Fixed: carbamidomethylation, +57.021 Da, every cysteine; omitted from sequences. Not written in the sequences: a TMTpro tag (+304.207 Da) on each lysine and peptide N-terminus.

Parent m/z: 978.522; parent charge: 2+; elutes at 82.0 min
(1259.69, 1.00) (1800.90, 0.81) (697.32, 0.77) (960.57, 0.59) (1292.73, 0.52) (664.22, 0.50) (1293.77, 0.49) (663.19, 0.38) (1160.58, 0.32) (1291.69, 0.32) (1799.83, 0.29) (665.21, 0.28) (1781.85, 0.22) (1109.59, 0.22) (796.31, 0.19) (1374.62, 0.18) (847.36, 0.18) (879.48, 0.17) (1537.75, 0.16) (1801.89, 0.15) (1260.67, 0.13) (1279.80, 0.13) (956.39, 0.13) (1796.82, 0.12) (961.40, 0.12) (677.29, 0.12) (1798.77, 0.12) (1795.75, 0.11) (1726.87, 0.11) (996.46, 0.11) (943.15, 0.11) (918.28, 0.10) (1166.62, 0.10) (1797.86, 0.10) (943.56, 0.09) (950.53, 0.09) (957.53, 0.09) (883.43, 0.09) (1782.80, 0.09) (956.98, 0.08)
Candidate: NYDVSLLGITGAGTDR, 0.99
Modifications: only the fixed ones; Formula: C78[13C]7H139N21[15N]2O29; Intensity explained: 48%; Taxon: Streptomyces formicae; Residues the ladder does not order: T10-D15
Matched peaks:
  677.29 y7+
  847.36 y9+
  960.57 y10+
  1160.58 y12+
  1259.69 y13+
  1374.62 y14+
  1537.75 y15+
  697.32 b3+
  796.31 b4+
  883.43 b5+
  996.46 b6+
  1109.59 b7+
  1166.62 b8+
  1279.80 b9+
  1781.85 b15+
  961.40 y10+ 13C
  1260.67 y13+ 13C
  1782.80 b15+ 13C

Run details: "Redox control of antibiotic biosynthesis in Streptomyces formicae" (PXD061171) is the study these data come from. Source organism: Streptomyces formicae. Sample conditions: material: whole-cell biomass; medium: SFM agar; time: 5 days growth. Digestion of the proteins employed trypsin. Fragmentation: CID; instrument: Orbitrap Eclipse. Fragment masses are of low resolution, good to about 0.5 m/z.